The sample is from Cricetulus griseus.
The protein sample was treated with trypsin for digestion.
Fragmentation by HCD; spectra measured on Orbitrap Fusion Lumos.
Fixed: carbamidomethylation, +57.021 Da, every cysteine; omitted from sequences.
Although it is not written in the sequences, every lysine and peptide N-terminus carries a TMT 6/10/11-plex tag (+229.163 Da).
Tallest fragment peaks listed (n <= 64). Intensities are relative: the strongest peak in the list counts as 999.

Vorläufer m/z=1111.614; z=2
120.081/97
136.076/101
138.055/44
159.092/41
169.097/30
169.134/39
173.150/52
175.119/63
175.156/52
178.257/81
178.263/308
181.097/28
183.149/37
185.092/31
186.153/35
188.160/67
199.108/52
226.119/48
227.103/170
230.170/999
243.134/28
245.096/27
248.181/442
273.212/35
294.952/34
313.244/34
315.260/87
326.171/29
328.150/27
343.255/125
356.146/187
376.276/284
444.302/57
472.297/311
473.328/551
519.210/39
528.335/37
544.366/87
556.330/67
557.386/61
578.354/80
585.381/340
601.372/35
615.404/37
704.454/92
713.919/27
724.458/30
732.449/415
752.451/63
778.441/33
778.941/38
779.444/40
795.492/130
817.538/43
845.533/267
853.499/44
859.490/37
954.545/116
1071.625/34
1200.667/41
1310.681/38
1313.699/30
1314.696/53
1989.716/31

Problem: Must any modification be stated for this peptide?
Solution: Yes, the peptide bears oxidation on M11.

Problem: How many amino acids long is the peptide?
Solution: Peptide length = 15 residues.

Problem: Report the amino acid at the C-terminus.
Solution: Lysine [K].

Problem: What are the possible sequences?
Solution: LELFLPEEYPM(+15.99)AAPK (99%)

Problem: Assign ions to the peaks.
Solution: [(120.081, "imm F"), (136.076, "imm Y"), (169.097, "AP internal"), (199.108, "PE-28 internal"), (227.103, "PE internal"), (230.170, "whole tag"), (243.134, "EL internal"), (245.096, "PM(+15.99) internal"), (315.260, "a(1)"), (343.255, "b(1)"), (356.146, "PEE internal"), (376.276, "y(1)"), (444.302, "a(2)"), (472.297, "b(2)"), (473.328, "y(2)"), (519.210, "PEEY internal"), (544.366, "y(3)"), (557.386, "a(3)"), (585.381, "b(3)"), (615.404, "y(4)"), (704.454, "a(4)"), (732.449, "b(4)"), (795.492, "y(6)-64"), (817.538, "a(5)"), (845.533, "b(5)"), (859.490, "y(6)"), (1071.625, "b(7)"), (1200.667, "b(8)"), (1313.699, "y(10)-64")]

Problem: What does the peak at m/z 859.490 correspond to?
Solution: It is y(6) at m/z 859.490: the last 6 residues (PMAAPK), charge 1+.